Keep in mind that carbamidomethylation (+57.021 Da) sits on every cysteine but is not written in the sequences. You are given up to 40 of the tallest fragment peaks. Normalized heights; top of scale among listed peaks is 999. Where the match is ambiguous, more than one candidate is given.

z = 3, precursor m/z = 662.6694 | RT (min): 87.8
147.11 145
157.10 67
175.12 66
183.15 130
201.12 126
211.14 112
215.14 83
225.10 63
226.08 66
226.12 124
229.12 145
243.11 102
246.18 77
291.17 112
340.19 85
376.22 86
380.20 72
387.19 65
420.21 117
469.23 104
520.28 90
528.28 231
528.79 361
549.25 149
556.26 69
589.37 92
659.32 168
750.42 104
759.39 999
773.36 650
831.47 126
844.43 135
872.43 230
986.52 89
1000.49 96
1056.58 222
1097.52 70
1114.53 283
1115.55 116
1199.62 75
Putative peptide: RLEEMNVQNIPLEESGK - firm, 99%
PTMs: none | Chemical formula: C83H140N24O30S | Error: -1.2 ppm | Share of listed intensity explained: 66% | From protein: 4-hydroxy-3-methylbut-2-enyl diphosphate reductase (LOC100805941, I1LJH2) | Residues: 155-171 | Organism: Glycine max
What each peak is:
147.11 y1
183.15 int IP-CO
211.14 int IP
243.11 int QN
291.17 y3
340.19 int PLE
380.20 y7 2+
387.19 b6 2+
420.21 y4
469.23 int PLEE
528.28 b4
549.25 y5
556.26 int PLEES
659.32 b5
759.39 y7
773.36 b6
844.43 a7
872.43 b7
986.52 y9
1000.49 b8
1114.53 b9

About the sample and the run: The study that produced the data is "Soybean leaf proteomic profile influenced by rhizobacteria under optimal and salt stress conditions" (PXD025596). The sample comes from Glycine max. Recorded for this sample: material: leaf; setting: growth chamber, vermiculite; time: 28 days after planting. Enzymatic digestion was performed using trypsin. Mass spectrometer: Q Exactive HF.